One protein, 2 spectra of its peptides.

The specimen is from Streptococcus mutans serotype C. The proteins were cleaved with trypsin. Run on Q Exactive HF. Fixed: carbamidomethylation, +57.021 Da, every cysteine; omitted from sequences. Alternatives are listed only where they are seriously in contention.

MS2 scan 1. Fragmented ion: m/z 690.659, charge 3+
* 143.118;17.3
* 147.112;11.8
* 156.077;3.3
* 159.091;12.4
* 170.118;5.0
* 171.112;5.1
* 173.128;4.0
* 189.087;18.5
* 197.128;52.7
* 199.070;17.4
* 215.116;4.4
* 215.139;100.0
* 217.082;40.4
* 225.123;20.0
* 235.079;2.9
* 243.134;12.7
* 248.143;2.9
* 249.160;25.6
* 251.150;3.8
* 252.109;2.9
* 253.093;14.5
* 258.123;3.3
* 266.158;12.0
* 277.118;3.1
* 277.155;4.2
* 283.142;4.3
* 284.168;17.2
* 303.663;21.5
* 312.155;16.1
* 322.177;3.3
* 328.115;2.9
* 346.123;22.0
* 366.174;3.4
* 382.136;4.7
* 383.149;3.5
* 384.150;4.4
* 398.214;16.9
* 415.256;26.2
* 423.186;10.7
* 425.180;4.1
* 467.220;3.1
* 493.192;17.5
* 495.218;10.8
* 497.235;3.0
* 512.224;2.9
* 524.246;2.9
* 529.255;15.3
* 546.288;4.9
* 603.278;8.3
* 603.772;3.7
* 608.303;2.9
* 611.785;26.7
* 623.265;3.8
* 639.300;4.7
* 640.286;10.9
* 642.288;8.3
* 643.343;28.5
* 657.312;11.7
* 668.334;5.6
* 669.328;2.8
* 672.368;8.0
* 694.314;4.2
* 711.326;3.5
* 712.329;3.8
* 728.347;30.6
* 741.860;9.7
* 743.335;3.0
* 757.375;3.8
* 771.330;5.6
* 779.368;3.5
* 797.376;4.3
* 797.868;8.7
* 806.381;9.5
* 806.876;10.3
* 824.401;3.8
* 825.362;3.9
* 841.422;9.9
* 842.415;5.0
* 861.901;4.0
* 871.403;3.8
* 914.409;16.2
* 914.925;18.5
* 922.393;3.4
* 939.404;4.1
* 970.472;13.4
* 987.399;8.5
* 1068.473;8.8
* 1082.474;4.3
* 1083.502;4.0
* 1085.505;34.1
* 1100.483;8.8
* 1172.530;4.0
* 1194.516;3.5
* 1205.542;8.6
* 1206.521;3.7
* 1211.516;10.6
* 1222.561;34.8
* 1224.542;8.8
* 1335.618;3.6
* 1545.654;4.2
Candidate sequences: {"ELSEEFIHDELAQMNHK": "99%"}
Peaks accounted for:
| m/z | ion |
|---|---|
| 147.112 | y1+ |
| 189.087 | SE-CO internal |
| 199.070 | SE-H2O internal |
| 215.139 | a2+ |
| 217.082 | SE internal |
| 225.123 | b2-H2O+ |
| 243.134 | b2+ |
| 251.150 | IH internal |
| 252.109 | NH internal |
| 253.093 | HD internal |
| 277.118 | EF internal |
| 284.168 | y2+ |
| 312.155 | b3-H2O+ |
| 328.115 | SEE-H2O internal |
| 346.123 | SEE internal |
| 366.174 | IHD internal |
| 382.136 | HDE internal |
| 383.149 | MNH internal |
| 398.214 | y3+ |
| 493.192 | SEEF internal |
| 495.218 | IHDE internal |
| 512.224 | y4-NH3+ |
| 529.255 | y4+ |
| 603.278 | y10-NH3++ |
| 611.785 | y10++ |
| 640.286 | y5-NH3+ |
| 657.312 | y5+ |
| 668.334 | y11++ |
| 711.326 | y6-NH3+ |
| 728.347 | y6+ |
| 741.860 | y12++ |
| 797.376 | y13-H2O++ |
| 797.868 | y13-NH3++ |
| 806.381 | y13++ |
| 806.876 | y13++ iso1 |
| 824.401 | y7-NH3+ |
| 841.422 | y7+ |
| 861.901 | y14-H2O++ |
| 914.409 | y15++ |
| 970.472 | y8+ |
| 1068.473 | y9-NH3+ |
| 1082.474 | b9-H2O+ |
| 1085.505 | y9+ |
| 1100.483 | b9+ |
| 1205.542 | y10-NH3+ |
| 1211.516 | b10-H2O+ |
| 1222.561 | y10+ |

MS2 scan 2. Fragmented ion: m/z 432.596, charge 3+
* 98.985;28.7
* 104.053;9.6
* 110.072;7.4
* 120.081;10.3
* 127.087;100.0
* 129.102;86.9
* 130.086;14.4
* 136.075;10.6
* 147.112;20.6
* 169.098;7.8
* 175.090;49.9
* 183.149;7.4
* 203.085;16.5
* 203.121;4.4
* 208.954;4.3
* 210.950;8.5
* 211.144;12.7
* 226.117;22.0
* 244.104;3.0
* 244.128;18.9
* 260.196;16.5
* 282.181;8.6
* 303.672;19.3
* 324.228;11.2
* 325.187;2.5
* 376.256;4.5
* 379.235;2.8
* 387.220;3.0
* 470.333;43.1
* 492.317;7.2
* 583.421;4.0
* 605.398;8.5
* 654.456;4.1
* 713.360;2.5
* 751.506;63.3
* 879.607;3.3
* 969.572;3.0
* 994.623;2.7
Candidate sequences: {"AMVDKPALPLLK": "99%"}
Peaks accounted for:
| m/z | ion |
|---|---|
| 104.053 | M immonium |
| 129.102 | y1-H2O+ |
| 130.086 | y1-NH3+ |
| 147.112 | y1+ |
| 175.090 | a2+ |
| 203.085 | b2+ |
| 260.196 | y2+ |
| 282.181 | PAL internal |
| 324.228 | LPL internal |
| 376.256 | y7++ |
| 379.235 | PALP internal |
| 470.333 | y4+ |
| 492.317 | PALPL internal |
| 583.421 | y5+ |
| 605.398 | PALPLL internal |
| 654.456 | y6+ |
| 713.360 | b7+ |
| 751.506 | y7+ |
| 879.607 | y8+ |
| 994.623 | y9+ |

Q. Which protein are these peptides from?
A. Elongation factor Ts (tsf, Q8DS12).

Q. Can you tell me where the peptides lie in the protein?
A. ELSEEFIHDELAQMNHK (198-214), AMVDKPALPLLK (223-234).

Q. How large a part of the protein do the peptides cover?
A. They account for 29 of the protein's 348 residues (8%).